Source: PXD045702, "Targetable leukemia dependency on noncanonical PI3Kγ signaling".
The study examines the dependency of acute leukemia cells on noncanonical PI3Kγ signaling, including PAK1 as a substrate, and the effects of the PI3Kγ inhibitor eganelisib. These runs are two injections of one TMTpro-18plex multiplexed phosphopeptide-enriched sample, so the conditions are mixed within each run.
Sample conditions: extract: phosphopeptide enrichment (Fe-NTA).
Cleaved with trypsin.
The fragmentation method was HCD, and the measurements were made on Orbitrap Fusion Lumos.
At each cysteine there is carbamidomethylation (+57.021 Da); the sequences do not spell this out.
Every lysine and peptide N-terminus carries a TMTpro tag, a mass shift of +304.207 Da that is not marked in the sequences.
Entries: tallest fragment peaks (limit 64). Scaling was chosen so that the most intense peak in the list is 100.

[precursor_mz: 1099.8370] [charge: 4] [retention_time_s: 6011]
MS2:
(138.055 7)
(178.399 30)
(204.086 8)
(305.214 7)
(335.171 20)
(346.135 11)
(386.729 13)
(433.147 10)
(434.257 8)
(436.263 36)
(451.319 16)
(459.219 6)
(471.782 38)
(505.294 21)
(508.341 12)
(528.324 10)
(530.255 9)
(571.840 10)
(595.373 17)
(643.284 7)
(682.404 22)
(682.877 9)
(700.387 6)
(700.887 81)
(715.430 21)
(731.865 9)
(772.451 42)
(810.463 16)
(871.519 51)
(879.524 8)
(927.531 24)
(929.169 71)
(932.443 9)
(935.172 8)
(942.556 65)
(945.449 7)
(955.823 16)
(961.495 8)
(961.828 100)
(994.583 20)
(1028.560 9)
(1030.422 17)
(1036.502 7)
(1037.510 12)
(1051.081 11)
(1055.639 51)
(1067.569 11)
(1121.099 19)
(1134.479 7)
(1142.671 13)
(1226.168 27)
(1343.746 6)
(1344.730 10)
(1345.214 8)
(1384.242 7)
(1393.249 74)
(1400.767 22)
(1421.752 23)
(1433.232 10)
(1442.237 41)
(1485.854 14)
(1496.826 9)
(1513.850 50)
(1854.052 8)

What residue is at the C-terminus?
K = lysine.

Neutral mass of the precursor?
The expression (m/z − 1.00728) × 4 evaluates to 4395.319 Da.

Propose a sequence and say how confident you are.
EAPLGVAISSNGLPPAS[Phospho]PLGQSDKPSGADALQSSGK
Confidence: 0.99

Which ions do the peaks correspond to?
305.21 is cleaved tag, 346.14 is int SSNG, 433.15 is int PPAS[Phospho], 434.26 is b1, 451.32 is y1, 505.29 is b2, 508.34 is y2, 595.37 is y3, 643.28 is int PPAS[Phospho]PL, 682.40 is y4, 715.43 is b4, 772.45 is b5, 810.46 is y5, 871.52 is b6, 927.53 is y13++, 942.56 is b7, 961.83 is y23+++, 994.58 is y7, 1028.56 is y15++, 1055.64 is b8, 1121.10 is y17++, 1142.67 is b9, 1226.17 is y19++, 1343.75 is b11, 1344.73 is y22-H3PO4++, 1393.25 is y23-H3PO4++, 1400.77 is b12, 1421.75 is y12, 1433.23 is y23-H2O++, 1442.24 is y23++, 1485.85 is a13, 1496.83 is b13-NH3, 1513.85 is b13, 1854.05 is y13

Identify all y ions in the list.
y1, y2, y3, y4, y5, y7, y12, y13, y15, y17, y19 and y23.

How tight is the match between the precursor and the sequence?
A theoretical m/z of 1099.8359 puts the error at +1.0 ppm.

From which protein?
Mastermind-like protein 1 (MAML1, Q92585), residues 143 to 178.